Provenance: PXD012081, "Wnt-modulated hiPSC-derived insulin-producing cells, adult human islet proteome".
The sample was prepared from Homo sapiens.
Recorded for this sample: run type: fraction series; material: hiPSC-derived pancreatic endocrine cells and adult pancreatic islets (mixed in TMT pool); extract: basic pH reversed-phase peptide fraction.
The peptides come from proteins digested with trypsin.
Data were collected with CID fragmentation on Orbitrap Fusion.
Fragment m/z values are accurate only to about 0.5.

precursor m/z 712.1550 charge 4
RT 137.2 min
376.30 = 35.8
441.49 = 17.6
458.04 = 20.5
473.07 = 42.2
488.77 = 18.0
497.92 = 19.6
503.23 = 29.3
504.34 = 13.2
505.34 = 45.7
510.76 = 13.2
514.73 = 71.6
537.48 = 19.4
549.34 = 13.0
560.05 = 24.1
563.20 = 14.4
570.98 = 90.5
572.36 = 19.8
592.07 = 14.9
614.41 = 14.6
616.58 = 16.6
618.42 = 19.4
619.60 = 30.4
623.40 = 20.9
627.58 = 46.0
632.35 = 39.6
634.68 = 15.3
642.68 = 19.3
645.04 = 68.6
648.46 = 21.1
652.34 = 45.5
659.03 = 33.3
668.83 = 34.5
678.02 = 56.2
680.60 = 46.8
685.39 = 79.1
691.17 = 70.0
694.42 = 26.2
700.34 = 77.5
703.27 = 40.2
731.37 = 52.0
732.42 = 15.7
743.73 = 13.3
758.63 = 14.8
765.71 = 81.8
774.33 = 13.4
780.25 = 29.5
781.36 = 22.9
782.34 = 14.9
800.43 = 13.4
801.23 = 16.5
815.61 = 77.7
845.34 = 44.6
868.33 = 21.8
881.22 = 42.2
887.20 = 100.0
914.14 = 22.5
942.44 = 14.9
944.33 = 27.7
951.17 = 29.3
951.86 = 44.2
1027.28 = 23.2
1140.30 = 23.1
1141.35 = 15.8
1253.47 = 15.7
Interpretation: [TMT6plex]-TTTVVNVEGDALGAGILHHLNQK[TMT6plex]
Estimated probability: 99%
Mods: a TMT 6/10/11-plex tag on the N-terminus and a TMT 6/10/11-plex tag on K23
Formula: C119[13C]8H211N33[15N]2O38
Theoretical neutral mass: 2844.5863 Da
Precursor mass error: +1.6 ppm
Backbone bonds with an ion: 12 of 22
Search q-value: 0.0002
Taxon: Homo sapiens
Measured neutral mass: 2844.591 Da
Order taken from the database: T1-V4, V5-N6, G9-D10, G13-A14, G15-L17, H19-L20, N21-Q22
Annotated peaks: y1 376.30; y11 3+ 473.07; y6 2+ 503.23; a3 505.34; y12 3+ 510.76; y3 618.42; b4 632.35; y16 3+ 634.68; y9 2+ 645.04; b11 2+ 659.03; y4 or b5 731.37; b13 2+ or b20 3+ 743.73; y12 2+ 765.71; y13 2+ 801.23; b6 845.34; y5 868.33; y15 2+ 887.20; y16 2+ 951.86